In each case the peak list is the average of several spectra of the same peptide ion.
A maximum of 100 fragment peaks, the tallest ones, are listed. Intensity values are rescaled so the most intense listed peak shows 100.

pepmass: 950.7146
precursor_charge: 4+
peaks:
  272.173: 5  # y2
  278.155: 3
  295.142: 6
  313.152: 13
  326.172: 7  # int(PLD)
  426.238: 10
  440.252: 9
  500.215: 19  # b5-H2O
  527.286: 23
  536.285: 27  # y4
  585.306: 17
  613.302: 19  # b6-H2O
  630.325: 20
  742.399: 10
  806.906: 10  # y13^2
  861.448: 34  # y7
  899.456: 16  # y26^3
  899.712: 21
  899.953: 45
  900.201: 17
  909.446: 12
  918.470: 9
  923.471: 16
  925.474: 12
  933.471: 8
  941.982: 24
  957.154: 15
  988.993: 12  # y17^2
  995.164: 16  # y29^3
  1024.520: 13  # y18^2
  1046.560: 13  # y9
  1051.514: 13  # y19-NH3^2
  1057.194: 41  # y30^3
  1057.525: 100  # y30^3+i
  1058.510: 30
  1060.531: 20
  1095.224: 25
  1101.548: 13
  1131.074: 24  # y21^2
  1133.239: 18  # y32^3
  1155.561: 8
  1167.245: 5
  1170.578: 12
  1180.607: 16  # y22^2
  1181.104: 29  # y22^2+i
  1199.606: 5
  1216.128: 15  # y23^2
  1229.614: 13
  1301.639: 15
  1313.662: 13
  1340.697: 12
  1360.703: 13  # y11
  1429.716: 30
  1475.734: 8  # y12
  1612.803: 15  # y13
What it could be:
* FGPTN[Deamidated]IWDTAAGHAVAAAAGAHVHDWQGKPLDYTPR (90%)
Modifications: deamidation on N5 | Chemical formula: C172H247N49O50 | Monoisotopic mass: 3798.8291 Da | Matched intensity: 50% | Cleavages seen: 16 of 35

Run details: The biological material was derived from Escherichia coli. Ion dissociation was performed by HCD.